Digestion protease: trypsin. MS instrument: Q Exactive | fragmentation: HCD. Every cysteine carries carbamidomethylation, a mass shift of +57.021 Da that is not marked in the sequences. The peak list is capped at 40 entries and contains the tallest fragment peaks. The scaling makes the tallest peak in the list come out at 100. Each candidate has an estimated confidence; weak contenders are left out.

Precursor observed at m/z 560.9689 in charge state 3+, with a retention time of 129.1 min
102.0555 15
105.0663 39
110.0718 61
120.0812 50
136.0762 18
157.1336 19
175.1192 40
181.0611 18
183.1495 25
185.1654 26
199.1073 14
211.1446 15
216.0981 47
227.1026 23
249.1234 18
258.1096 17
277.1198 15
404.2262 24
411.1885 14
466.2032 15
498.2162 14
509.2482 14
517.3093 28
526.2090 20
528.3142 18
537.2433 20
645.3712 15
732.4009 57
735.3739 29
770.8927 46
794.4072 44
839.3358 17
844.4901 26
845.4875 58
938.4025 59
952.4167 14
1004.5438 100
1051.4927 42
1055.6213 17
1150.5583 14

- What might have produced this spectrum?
  SQPEPSPILSQLTQR
Estimated confidence: 99%

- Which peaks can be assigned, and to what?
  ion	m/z
y7	845.4875
y6	732.4009
b2	216.0981
y1	175.1192
y4	517.3093
y3	404.2262
y9^2	528.3142
y9	1055.6213
Imm-E	102.0555
y5	645.3712
PEPS internal	411.1885

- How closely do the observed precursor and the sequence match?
  The calculated m/z comes out at 560.9687, for an error of +0.4 ppm.